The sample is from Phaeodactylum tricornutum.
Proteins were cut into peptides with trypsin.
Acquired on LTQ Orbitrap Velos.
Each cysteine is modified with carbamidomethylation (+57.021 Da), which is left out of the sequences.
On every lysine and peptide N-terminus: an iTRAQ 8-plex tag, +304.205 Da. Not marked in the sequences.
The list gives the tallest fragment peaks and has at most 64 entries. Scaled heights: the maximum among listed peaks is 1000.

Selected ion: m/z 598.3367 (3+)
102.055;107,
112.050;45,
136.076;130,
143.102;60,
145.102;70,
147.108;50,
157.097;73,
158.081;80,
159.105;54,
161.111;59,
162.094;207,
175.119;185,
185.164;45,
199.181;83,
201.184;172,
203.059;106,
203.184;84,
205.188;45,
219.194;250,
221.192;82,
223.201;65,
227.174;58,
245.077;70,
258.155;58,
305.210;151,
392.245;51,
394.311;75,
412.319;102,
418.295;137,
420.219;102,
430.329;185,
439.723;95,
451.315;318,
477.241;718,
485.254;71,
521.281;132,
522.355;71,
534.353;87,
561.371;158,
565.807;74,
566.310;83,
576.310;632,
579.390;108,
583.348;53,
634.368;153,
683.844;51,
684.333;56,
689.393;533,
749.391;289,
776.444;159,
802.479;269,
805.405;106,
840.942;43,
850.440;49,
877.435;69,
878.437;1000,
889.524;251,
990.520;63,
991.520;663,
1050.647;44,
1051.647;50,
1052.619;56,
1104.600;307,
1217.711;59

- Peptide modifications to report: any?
  No reportable modification.

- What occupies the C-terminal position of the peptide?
  That is arginine (R).

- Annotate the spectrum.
  imm(E)	102.055
internal VG	157.097
y1	175.119
internal II-CO	199.181
internal II	227.174
internal DE	245.077
y2-H2O	258.155
whole tag	305.210
b1	392.245
y4	420.219
y5	477.241
b2	521.281
y6	576.310
b3	634.368
y7	689.393
b4	749.391
y8	802.479
a5	850.440
b5	878.437
b6	991.520
b7	1104.600
b8	1217.711

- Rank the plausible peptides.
  1) SEIDEIILVGGSTR: firm

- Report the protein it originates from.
  Heat shock protein 70 (PTTT1_LOCUS41371, A0A8J9TAQ6), residues 419 to 432.

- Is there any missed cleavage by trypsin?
  No, none.

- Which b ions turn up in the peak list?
  b1, b2, b3, b4, b5, b6, b7 and b8.